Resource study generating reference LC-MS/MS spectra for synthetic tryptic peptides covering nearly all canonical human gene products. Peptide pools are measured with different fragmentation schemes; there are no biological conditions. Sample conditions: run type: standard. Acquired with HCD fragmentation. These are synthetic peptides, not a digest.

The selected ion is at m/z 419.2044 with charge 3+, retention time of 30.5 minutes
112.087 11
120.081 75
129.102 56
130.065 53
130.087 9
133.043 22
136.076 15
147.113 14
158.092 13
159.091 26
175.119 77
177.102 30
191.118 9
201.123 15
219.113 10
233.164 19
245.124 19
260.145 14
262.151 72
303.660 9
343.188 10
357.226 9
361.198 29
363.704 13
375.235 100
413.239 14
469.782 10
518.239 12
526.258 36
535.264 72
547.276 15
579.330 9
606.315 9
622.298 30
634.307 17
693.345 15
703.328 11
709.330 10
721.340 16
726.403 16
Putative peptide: GFRWSSC(cam)LSR
Assignment confidence: 99%
Modifications: carbamidomethylation on C7
Precursor error: -1.1 ppm
Peak annotations: 112.09 (immonium R-NH3); 120.08 (immonium F); 133.04 (immonium C(cam)); 158.09 (y1-NH3); 159.09 (immonium W); 175.12 (y1); 177.10 (a2); 201.12 (LS internal); 245.12 (y2-NH3); 262.15 (y2); 343.19 (b3-H2O); 357.23 (y3-H2O); 361.20 (b3); 375.24 (y3); 518.24 (y4-NH3); 526.26 (y8(2+)); 535.26 (y4); 547.28 (b4); 606.32 (a5); 622.30 (y5); 634.31 (b5); 693.35 (a6); 703.33 (b6-H2O); 709.33 (y6); 721.34 (b6)